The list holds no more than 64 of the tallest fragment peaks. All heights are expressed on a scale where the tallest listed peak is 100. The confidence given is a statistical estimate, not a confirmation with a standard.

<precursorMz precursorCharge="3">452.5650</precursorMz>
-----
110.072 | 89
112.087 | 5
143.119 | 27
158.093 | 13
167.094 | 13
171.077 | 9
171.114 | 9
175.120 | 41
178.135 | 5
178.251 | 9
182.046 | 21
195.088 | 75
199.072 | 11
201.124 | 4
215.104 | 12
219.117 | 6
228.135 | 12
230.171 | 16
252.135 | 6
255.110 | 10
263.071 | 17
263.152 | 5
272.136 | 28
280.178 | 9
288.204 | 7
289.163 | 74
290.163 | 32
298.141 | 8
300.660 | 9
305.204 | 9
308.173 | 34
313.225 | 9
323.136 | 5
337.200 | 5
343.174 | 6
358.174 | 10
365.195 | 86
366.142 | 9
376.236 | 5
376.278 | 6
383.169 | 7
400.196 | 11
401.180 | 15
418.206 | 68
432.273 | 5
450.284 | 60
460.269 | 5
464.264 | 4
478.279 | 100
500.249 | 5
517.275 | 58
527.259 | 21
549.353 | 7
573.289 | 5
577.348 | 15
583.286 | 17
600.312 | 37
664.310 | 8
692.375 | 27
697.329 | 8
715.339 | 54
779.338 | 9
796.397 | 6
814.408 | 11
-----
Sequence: HGIGIVDM[+15.9949]VENR (confident, 99%)
Mods: oxidation on M8 | Molecular formula: C56H94N18O19S | Calculated monoisotopic mass: 1354.6663 Da | Precursor mass error: +5.0 ppm | Share of listed intensity explained: 81% | Backbone bonds with an ion: 10 of 11 | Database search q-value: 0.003 | Source protein: Argininosuccinate synthase (argG, B8FWX2) | Position in protein: 250-261 | Protein's organism: Desulfitobacterium hafniense | Precursor neutral mass: 1354.673 Da | Order not shown by the fragments: H1-G2
Peak identities:
m/z 175.120: y(1)
m/z 289.163: y(2)
m/z 418.206: y(3)
m/z 517.275: y(4)
m/z 664.310: y(5)
m/z 779.338: y(6)
m/z 195.088: b(2)
m/z 308.173: b(3)
m/z 365.195: b(4)
m/z 478.279: b(5)
m/z 577.348: b(6)
m/z 692.375: b(7)
m/z 158.093: y(1)-NH3
m/z 272.136: y(2)-NH3
m/z 400.196: y(3)-H2O
m/z 401.180: y(3)-NH3
m/z 500.249: y(4)-NH3
m/z 600.312: y(5)-CH4SO
m/z 715.339: y(6)-CH4SO
m/z 814.408: y(7)-CH4SO
m/z 290.163: b(3)-H2O
m/z 460.269: b(5)-H2O
m/z 167.094: a(2)
m/z 280.178: a(3)
m/z 337.200: a(4)
m/z 450.284: a(5)
m/z 549.353: a(6)
m/z 143.119: internal GI-CO
m/z 171.114: internal GI
m/z 215.104: internal VD
m/z 228.135: internal GIG
m/z 263.071: internal DM[+15.9949]
m/z 110.072: Imm-H
m/z 112.087: Imm-R-NH3

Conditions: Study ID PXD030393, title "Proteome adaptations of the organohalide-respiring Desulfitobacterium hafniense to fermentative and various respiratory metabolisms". Derived from Desulfitobacterium hafniense DCB-2. Conditions of this sample: strain: DCB-2; material: cells; extract: OFF-Gel peptide fraction; fraction: 04. For digestion, trypsin was used. Instrument and fragmentation method: Orbitrap Fusion Lumos, HCD.